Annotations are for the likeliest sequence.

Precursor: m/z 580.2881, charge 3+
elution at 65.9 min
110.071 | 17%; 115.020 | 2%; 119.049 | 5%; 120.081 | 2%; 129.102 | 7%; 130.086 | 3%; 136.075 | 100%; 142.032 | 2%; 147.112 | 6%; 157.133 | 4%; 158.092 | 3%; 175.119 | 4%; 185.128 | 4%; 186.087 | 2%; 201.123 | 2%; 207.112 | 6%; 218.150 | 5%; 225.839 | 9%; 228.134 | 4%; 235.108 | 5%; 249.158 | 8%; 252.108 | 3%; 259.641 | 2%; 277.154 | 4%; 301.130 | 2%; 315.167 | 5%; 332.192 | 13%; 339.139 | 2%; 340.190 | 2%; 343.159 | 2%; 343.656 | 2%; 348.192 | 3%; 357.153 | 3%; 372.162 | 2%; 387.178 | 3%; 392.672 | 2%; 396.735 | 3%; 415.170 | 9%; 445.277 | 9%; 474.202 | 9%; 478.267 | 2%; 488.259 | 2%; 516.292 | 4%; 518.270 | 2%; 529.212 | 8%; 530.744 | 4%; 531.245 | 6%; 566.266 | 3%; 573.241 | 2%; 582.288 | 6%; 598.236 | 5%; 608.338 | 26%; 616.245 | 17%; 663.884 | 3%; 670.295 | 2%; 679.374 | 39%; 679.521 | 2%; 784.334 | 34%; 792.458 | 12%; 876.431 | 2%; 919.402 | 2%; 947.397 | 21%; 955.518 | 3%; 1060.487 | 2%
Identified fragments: imm(H) (110.071); y1-H2O+ (129.102); y1-NH3+ (130.086); imm(Y) (136.075); y1+ (147.112); int(LA-CO) (157.133); int(NA-CO) (158.092); int(LA) (185.128); int(NA) (186.087); y2-NH3+ (201.123); int(AY-CO) (207.112); y2+ (218.150); int(IN) (228.134); int(AY) (235.108); int(YL-CO) (249.158); int(HN) (252.108); int(YL) (277.154); int(YH) (301.130); y3-NH3+ (315.167); y3+ (332.192); int(HNS) (339.139); y6++ (340.190); int(AYL) (348.192); b6++ (357.153); a3+ (387.178); b7++ (392.672); y7++ (396.735); b3+ (415.170); y4+ (445.277); b8++ (474.202); y8++ (478.267); b4+ (529.212); b9++ (530.744); b10++ (566.266); b5-H2O+ (598.236); y5+ (608.338); b5+ (616.245); y6+ (679.374); b7+ (784.334); y7+ (792.458); a8+ (919.402); b8+ (947.397); y8+ (955.518); b9+ (1060.487)
Top hit: (carb)-AYHNSPAYLAYINAK
Confidence: about even, 60%

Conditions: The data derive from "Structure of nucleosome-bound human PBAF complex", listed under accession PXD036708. The sample was taken from Homo sapiens. The sample: strain: Expi293F; material: purified recombinant PBAF complex bound to acetylated nucleosome; treatment: DSS cross-linking with ADP-BeF3. The proteins underwent trypsin digestion. Which instrument and fragmentation? Q Exactive and HCD.